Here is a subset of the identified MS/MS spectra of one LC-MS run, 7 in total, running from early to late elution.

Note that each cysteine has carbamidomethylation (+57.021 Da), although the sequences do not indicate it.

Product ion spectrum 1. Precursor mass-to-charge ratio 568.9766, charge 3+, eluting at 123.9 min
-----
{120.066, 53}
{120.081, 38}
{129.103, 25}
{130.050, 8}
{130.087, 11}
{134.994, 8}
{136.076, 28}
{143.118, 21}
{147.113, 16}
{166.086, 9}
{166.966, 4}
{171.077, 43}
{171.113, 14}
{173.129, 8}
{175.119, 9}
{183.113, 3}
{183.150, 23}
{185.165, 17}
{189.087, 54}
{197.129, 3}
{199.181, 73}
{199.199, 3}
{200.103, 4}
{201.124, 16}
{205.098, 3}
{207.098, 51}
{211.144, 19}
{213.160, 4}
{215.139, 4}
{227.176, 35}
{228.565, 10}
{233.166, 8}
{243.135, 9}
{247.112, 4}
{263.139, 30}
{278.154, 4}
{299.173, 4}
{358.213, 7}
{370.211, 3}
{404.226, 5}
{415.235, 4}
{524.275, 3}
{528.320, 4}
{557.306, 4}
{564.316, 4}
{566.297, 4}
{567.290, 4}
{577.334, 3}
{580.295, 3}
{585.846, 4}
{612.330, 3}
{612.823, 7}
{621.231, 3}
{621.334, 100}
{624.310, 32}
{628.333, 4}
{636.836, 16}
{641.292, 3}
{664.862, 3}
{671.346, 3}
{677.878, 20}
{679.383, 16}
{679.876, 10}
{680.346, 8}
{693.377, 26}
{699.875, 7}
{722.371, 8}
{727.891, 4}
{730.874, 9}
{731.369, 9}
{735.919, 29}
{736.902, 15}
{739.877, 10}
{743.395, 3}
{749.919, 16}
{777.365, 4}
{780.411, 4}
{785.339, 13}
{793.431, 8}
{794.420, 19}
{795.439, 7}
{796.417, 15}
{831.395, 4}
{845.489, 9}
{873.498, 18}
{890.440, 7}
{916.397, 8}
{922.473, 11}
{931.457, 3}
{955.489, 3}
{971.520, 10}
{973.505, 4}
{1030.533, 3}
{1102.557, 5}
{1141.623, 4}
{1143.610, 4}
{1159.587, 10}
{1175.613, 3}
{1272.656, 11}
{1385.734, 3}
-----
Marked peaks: 175.119 y1 +R, 404.226 y4 +TGA, 567.290 y5 +Y, 624.310 y6 +G, 794.420 y8 +GL, 922.473 y9 +Q, 171.113 b2 +GL, 299.173 b3 +Q, 370.211 b4 +A, 143.118 a2, 136.076 Y immonium
Proposed peptide: GLQATQLAQGLGYTGAR
Match probability: 90%
Also possible: n/a
Matched intensity: 12%; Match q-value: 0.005; Organism: Mus musculus

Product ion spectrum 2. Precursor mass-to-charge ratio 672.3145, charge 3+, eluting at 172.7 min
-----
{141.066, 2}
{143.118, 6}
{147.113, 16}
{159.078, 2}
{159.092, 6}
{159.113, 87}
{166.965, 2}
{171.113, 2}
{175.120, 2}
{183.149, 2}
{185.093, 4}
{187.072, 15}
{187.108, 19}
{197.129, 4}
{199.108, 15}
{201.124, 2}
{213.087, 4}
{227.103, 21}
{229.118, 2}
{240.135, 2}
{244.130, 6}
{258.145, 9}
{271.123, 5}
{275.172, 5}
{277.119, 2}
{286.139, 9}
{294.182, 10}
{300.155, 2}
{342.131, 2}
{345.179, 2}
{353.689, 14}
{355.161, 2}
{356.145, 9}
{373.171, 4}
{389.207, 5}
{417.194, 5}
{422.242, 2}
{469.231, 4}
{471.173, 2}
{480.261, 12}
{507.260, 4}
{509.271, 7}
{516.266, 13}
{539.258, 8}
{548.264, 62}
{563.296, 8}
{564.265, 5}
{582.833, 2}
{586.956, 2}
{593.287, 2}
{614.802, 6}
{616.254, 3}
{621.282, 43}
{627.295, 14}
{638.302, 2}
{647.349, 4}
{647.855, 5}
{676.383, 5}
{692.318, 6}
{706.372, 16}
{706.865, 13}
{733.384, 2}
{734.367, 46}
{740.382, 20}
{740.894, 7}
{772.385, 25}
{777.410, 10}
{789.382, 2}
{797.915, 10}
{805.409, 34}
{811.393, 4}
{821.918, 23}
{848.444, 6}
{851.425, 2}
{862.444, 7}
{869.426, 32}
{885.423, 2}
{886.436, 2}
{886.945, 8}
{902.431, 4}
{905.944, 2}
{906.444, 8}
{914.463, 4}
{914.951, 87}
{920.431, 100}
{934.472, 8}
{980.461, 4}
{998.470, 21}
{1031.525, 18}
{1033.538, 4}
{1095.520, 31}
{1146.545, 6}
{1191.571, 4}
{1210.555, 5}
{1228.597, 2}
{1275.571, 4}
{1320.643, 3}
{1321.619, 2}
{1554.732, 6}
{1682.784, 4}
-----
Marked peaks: 147.113 y1 +K, 294.182 y2 +F, 480.261 y3 +W, 627.295 y4 +M[Oxidation], 740.382 y5 +I, 869.426 y6 +E, 998.470 y7 +E, 1095.520 y8 +P, 548.264 y8++, 1210.555 y9 +D, 417.194 b3 +MRE, 564.265 b4 +F, 621.282 b5 +G, 734.367 b6 +I, 805.409 b7 +A, 920.431 b8 +D, 1275.571 b11 +PEE, 563.296 y4-CH4SO, 676.383 y5-CH4SO, 934.472 y7-CH4SO, 980.461 y7-H2O, 1031.525 y8-CH4SO, 516.266 y8-CH4SO++, 539.258 y8-H2O++, 1146.545 y9-CH4SO, 271.123 b2-NH3, 593.287 a5, 706.372 a6, 777.410 a7, 143.118 int GI-CO, 159.078 int AD-CO, 171.113 int GI, 185.093 int DP-CO, 187.072 int AD, 199.108 int PE-CO, 213.087 int DP, 227.103 int PE, 277.119 int EF, 300.155 int IAD, 342.131 int DPE, 356.145 int PEE, 469.231 int PEEI, 471.173 int DPEE, 159.092 W immonium
Proposed peptide: MREFGIADPEEIM[Oxidation]WFK
Match probability: 90%
Also possible: n/a
Matched intensity: 59%; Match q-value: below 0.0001
Probable second peptide in the scan: SVGEVMAIGRTFEESFQK, charge 3, m/z 672.34; its peaks: 187.108 b2, 244.130 b3, 275.172 y2, 373.171 b4, 422.242 y3, 509.271 y4, 1228.597 y10

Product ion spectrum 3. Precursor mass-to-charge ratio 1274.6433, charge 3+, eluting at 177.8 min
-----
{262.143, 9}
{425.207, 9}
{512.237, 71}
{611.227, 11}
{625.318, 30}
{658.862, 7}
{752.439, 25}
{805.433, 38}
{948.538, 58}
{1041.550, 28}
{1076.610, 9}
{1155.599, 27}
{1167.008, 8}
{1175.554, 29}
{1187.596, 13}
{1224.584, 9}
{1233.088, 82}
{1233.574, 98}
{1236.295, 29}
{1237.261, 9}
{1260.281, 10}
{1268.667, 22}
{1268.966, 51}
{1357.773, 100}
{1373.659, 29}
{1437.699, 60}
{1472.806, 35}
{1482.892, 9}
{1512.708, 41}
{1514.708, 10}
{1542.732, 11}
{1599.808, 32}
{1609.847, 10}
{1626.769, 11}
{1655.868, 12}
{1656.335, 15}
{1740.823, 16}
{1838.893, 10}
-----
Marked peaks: 262.143 y2 +DK, 425.207 y3 +Y, 512.237 y4 +S, 625.318 y5 +I, 948.538 y8 +PLL, 1076.610 y9 +Q, 1357.773 y12 +PAL, 1472.806 y13 +D, 1609.847 y14 +H, 805.433 y14++, 1041.550 y19++, 1155.599 y21++ +ID, 1236.295 y34+++, 1512.708 b14, 1740.823 b16 +ID, 1175.554 b22++, 1233.088 b23++ +D, 1373.659 b26++ +PAL, 1437.699 b27++ +Q, 1542.732 b29++ +PL, 1655.868 b31++ +LI, 1268.966 prec-NH3+++
Proposed peptide: DFPIANGDRQSPVDIDTATAQHDPALQPLLISYDK
Match probability: 90%
Also possible: n/a
Matched intensity: 72%; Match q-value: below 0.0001

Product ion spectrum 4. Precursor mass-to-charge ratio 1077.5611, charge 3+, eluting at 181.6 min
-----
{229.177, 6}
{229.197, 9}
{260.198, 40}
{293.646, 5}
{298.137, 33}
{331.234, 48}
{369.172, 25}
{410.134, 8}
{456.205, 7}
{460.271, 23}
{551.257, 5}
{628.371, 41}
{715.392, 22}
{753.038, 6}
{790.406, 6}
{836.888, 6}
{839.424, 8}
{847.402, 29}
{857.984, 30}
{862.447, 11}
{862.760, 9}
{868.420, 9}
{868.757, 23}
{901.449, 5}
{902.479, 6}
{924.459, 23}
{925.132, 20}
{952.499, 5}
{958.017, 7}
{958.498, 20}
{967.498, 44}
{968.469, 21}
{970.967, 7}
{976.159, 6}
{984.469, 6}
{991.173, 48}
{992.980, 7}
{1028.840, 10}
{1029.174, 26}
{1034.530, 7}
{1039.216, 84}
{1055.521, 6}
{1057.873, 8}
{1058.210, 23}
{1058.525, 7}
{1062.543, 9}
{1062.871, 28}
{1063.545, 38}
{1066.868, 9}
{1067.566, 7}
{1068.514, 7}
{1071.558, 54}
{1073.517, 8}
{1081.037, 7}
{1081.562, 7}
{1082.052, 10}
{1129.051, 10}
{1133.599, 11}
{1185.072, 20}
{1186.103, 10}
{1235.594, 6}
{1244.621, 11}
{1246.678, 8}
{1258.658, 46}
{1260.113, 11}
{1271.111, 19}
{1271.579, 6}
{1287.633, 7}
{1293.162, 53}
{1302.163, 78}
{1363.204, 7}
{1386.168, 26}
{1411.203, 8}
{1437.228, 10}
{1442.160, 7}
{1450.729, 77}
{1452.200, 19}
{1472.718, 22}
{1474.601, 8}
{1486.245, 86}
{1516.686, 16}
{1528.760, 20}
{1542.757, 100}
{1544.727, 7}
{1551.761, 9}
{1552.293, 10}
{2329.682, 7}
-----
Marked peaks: 260.198 y2 +LK, 331.234 y3 +A, 460.271 y4 +E, 628.371 y6 +PA, 715.392 y7 +S, 1133.599 y11, 857.984 y16++, 1039.216 y28+++, 410.134 b3 +DMY, 1516.686 b13, 836.888 b14++ +R, 992.980 b17++ +ALQ, 1258.658 b22++, 1302.163 b23++ +S, 1450.729 b26++ +PAE, 1486.245 b27++ +A, 1542.757 b28++ +L, 984.469 b17-NH3++, 1293.162 b23-H2O++, 1071.558 prec-H2O+++, 298.137 int PAE
Proposed peptide: DMYVNTIGHREAERALQLGTLFSPAEALK
Match probability: 90%
Also possible: n/a
Matched intensity: 50%; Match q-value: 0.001; Organism: Mus musculus

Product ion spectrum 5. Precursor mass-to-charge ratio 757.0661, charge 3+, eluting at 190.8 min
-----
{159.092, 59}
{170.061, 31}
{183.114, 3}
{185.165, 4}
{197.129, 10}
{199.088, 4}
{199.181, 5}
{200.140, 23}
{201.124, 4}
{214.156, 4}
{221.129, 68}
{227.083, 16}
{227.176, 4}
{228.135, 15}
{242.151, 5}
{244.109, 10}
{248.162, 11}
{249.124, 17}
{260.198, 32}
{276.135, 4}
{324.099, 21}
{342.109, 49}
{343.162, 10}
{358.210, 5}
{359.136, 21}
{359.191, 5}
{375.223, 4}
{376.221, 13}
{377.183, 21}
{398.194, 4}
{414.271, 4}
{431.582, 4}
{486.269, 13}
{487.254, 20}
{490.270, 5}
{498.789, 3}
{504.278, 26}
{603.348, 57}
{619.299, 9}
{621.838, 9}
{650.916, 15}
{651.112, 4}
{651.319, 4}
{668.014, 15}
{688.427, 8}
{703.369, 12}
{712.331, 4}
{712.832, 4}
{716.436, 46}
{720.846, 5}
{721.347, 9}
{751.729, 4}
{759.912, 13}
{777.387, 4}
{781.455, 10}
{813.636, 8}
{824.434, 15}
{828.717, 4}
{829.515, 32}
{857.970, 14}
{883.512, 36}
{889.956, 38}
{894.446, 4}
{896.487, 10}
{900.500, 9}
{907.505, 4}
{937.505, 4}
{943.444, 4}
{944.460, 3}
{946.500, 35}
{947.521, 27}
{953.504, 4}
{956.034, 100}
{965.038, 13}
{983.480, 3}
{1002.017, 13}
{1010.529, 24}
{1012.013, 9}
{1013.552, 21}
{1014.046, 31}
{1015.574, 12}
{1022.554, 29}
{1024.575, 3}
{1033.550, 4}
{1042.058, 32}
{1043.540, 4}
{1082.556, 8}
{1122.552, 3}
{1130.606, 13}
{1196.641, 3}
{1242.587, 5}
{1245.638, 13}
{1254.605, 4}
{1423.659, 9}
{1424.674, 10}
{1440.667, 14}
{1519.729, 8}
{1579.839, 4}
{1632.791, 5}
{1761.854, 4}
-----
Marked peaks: 248.162 y2 +TK, 376.221 y3 +Q, 504.278 y4 +Q, 603.348 y5 +V, 716.436 y6 +L, 829.515 y7 +L, 1015.574 y9 +GE, 1130.606 y10 +D, 1245.638 y11 +D, 857.970 y15++, 907.505 y16++ +V, 956.034 y17++ +P, 1013.552 y18++ +D, 1042.058 y19++ +G, 244.109 b2 +WG, 359.136 b3 +D, 1254.605 b11, 1440.667 b13 +GE, 720.846 b13++, 777.387 b14++ +L, 358.210 y3-H2O, 359.191 y3-NH3, 486.269 y4-H2O, 487.254 y4-NH3, 947.521 y17-NH3++, 1033.550 y19-NH3++, 398.194 b7-NH3++, 894.446 b8-NH3, 1122.552 b10-NH3, 619.299 b11-NH3++, 1423.659 b13-NH3, 712.331 b13-NH3++, 183.114 int VT-H2O, 197.129 int PV, 199.181 int LL-CO, 200.140 int VQ-CO, 201.124 int VT, 227.176 int LL, 228.135 int VQ, 159.092 W immonium, 712.832 b13-NH3++ isotope, 1014.046 y18++ isotope, 1424.674 b13-NH3 isotope
Proposed peptide: WGDPVTRVLDDGELLVQQTK
Match probability: 99%
Also possible: n/a
Matched intensity: 50%; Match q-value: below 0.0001; Organism: Mus musculus
Probable second peptide in the scan: TFQLMELYGREPDLSLDIK, charge 3, m/z 756.73; its peaks: 249.124 b2, 260.198 y2, 375.223 y3, 377.183 b3, 490.270 b4, 688.427 y6

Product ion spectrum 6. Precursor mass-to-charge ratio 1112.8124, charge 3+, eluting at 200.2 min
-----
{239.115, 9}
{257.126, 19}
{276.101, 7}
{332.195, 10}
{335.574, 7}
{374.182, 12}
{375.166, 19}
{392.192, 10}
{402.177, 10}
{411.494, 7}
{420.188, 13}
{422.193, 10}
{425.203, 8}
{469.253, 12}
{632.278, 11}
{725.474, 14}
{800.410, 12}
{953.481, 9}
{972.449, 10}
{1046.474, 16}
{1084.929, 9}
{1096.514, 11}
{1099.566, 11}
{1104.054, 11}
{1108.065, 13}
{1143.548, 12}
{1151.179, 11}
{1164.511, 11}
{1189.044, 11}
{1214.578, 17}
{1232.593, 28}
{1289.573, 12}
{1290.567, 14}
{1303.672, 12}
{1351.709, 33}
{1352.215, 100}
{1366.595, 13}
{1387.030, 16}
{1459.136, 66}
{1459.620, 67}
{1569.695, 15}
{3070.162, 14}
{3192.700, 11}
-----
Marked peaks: 332.195 y3 +QGK, 469.253 y4 +H, 800.410 y7 +MTV, 1046.474 y9 +MD, 1289.573 y11 +GW, 1164.511 y20++, 1459.136 y25++, 257.126 b3 +QAG, 420.188 b4 +Y, 392.192 y7-NH3++, 239.115 b3-H2O, 402.177 b4-H2O, 1290.567 y11 isotope
Proposed peptide: QAGYPFTEDMNGFQQEGFGWMDMTVHQGK
Match probability: 90%
Also possible: n/a
Matched intensity: 29%; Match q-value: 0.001; Organism: Mus musculus

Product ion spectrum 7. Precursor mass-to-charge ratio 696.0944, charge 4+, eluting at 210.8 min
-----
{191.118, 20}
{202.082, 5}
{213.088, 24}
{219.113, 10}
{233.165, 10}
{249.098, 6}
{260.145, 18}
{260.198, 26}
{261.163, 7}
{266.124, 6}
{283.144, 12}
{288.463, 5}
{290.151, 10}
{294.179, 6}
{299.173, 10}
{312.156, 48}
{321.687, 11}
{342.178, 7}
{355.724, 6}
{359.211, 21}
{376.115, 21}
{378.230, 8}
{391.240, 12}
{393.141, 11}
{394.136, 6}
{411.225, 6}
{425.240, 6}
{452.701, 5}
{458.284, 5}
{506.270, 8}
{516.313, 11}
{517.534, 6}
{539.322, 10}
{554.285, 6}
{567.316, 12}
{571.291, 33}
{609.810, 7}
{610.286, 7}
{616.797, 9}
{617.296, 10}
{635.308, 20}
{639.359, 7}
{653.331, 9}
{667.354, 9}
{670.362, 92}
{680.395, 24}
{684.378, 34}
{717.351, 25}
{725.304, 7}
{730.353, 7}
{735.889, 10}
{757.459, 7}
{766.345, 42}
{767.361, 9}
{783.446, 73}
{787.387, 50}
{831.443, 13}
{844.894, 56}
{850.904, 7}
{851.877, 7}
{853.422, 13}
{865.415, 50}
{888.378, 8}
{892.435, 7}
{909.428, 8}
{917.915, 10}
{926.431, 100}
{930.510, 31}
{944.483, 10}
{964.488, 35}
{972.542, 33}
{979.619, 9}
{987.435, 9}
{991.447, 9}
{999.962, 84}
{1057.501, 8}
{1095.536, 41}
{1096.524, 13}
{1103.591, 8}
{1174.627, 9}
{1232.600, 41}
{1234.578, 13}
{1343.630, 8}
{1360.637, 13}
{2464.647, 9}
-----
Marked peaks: 260.198 y2 +LK, 391.240 y3 +M, 506.270 y4 +D, 635.308 y5 +E, 766.345 y6 +M, 865.415 y7 +V, 964.488 y8 +V, 1095.536 y9 +M, 1232.600 y10 +H, 616.797 y10++, 1360.637 y11 +Q, 730.353 y12++ +V, 787.387 y13++ +N, 844.894 y14++ +D, 926.431 y15++ +Y, 999.962 y16++ +F, 260.145 b2 +MK, 359.211 b3 +V, 571.291 b5 +PD, 670.362 b6 +V, 783.446 b7 +L, 930.510 b8 +F, 909.428 b15++, 617.296 y5-H2O, 1343.630 y11-NH3, 917.915 y15-NH3++, 991.447 y16-NH3++, 342.178 b3-NH3, 653.331 b6-NH3, 213.088 int PD, 266.124 int QH, 312.156 int VPD, 376.115 int MED, 393.141 int YDN, 411.225 int VPDV, 425.240 int PDVL
Proposed peptide: MKVPDVLFYDNVQHMVVMEDMLK
Match probability: 99%
Also possible: n/a
Matched intensity: 67%; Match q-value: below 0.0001; Organism: Mus musculus

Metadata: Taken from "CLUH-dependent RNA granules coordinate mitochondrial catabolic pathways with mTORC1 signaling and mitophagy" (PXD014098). Organism(s): Mus musculus. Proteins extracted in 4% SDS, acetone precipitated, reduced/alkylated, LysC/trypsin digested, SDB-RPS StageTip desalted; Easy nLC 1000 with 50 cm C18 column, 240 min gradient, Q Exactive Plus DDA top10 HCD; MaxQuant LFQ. Recorded for this sample: material: primary hepatocytes; genotype: liver-specific Cluh knockout. Digestion: trypsin. Tandem mass spectra were obtained by HCD.